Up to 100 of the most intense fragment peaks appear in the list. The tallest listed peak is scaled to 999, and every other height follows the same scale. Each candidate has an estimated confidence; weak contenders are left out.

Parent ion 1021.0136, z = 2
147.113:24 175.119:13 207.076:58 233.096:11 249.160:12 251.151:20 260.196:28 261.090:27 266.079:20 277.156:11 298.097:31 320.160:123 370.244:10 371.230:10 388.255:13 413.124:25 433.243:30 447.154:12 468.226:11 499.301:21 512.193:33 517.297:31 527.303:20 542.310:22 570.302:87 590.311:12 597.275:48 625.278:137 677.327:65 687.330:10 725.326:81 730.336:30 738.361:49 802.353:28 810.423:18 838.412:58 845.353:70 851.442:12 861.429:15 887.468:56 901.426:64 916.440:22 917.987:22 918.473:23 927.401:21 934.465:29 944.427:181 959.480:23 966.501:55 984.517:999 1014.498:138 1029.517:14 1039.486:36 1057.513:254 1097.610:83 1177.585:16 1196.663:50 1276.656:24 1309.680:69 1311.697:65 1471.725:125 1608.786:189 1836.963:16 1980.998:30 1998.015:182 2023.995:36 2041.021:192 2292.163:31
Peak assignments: 147.113 = y1, 260.196 = y2, 388.255 = y3, 517.297 = y4, 677.327 = y5, 887.468 = y7, 984.517 = y8, 1097.610 = y9, 1196.663 = y10, 1311.697 = y11, 1471.725 = y12, 1608.786 = y13, 917.987 = y15(2+), 207.076 = b1, 320.160 = b2, 433.243 = b3, 570.302 = b4, 730.336 = b5, 845.353 = b6, 944.427 = b7, 1057.513 = b8, 370.244 = y3-H2O, 371.230 = y3-NH3, 966.501 = y8-H2O, 542.310 = a4, 1029.517 = a8, 2041.021 = p, 251.151 = LH internal, 298.097 = HC[+57.0215] internal, 413.124 = HC[+57.0215]D internal, 468.226 = PPLC[+57.0215] internal, 512.193 = HC[+57.0215]DV internal, 725.326 = PPLC[+57.0215]EQ internal
First choice: [+43.0058]-YLLHC[+57.0215]DVIPPLC[+57.0215]EQLK
How sure: good
Could also be: none
Molecular formula: C91H145N23O26S2; Theoretical neutral mass: 2040.0173 Da; Precursor mass error: -2.3 ppm; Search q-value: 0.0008; From protein: Importin subunit alpha (NEMVEDRAFT_v1g195115, A7T055); Residues: 405-420; Protein's organism: Nematostella vectensis; Precursor neutral mass: 2040.013 Da

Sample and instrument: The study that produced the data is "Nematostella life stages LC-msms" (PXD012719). The sample was taken from Nematostella vectensis. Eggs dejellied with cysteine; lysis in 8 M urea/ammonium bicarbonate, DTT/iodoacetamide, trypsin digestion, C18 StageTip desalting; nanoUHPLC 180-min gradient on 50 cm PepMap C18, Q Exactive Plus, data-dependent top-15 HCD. Digestion enzyme: trypsin. Note that fragments of known charge are reported as if singly charged.